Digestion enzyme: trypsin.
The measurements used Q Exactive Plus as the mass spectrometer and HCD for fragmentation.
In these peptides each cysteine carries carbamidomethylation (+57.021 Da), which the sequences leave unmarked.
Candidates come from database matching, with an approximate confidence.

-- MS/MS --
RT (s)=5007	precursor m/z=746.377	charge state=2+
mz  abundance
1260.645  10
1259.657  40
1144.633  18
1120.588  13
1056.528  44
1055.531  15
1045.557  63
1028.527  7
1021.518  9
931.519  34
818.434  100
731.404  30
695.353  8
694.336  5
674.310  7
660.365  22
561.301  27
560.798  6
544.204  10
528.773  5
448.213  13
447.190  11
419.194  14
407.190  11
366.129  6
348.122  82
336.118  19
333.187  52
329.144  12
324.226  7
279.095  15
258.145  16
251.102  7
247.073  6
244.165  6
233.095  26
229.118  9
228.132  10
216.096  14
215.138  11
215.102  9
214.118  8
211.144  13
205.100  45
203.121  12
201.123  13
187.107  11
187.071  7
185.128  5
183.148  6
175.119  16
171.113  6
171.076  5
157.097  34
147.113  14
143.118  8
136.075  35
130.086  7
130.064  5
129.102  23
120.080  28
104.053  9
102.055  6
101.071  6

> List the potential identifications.
TMDVNLSAVIDGTR 0.99

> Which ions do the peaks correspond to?
104.05 is immonium M; 143.12 is internal AV-CO; 171.11 is internal AV; 175.12 is y1; 187.11 is internal DV-CO; 201.12 is internal LS; 205.10 is a2; 214.12 is internal VN; 215.10 is internal DV; 228.13 is internal NL; 229.12 is internal ID; 233.10 is b2; 247.07 is internal MD; 258.15 is internal SAV; 329.14 is internal DVN; 333.19 is y3; 348.12 is b3; 419.19 is a4; 447.19 is b4; 448.21 is y4; 544.20 is b5-NH3; 561.30 is y5; 660.37 is y6; 674.31 is b6; 731.40 is y7; 818.43 is y8; 931.52 is y9; 1028.53 is y10-NH3; 1045.56 is y10; 1144.63 is y11; 1259.66 is y12

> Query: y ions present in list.
y1, y3, y4, y5, y6, y7, y8, y9, y10, y11 and y12.

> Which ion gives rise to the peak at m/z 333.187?
For m/z 333.187, the assignment is y3: the last 3 residues (GTR), charge 1+.

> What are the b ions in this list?
b2, b3, b4 and b6.

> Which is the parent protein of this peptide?
Enoyl reductase (ER) domain-containing protein (AXG93_4875s1150, A0A176WQ20), residues 189 to 202 (other genes whose proteins hold it: 1).